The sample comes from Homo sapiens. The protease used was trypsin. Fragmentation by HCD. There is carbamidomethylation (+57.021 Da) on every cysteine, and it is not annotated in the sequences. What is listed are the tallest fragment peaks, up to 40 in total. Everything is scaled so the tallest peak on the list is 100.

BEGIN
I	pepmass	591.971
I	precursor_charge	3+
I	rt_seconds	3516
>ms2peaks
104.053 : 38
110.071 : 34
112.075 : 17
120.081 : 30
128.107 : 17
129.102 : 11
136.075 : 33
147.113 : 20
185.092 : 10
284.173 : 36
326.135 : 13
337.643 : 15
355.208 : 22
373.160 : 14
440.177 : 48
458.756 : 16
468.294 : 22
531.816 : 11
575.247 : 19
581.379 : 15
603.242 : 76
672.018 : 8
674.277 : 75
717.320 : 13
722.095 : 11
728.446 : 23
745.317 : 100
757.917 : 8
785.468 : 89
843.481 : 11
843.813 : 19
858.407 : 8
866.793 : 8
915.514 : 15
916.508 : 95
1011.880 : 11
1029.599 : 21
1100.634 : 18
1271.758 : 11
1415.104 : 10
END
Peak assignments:
745.317: b7
916.508: y8
785.468: y7
603.242: b5
674.277: b6
440.177: b4
104.053: M immonium
284.173: y2
110.071: H immonium
136.075: Y immonium
120.081: F immonium
728.446: y6
355.208: y3
468.294: y4
1029.599: y9
147.113: y1
575.247: a5
1100.634: y10
112.075: a1
458.756: y8++
581.379: y5
717.320: a7
326.135: b3
129.102: y1-H2O
858.407: b8
Call: [Acetyl]-PEGNYAAIMGFILAHK
Certainty: firm, 99%
Modified residues: acetylation on the N-terminus
Formula: C82H124N20O22S
Share of listed intensity explained: 83%
Bonds covered: 13 of 15
Protein: Amine oxidase [flavin-containing] B (MAOB, P27338)
Taxon: Homo sapiens
Stretches of unproven order: P1-G3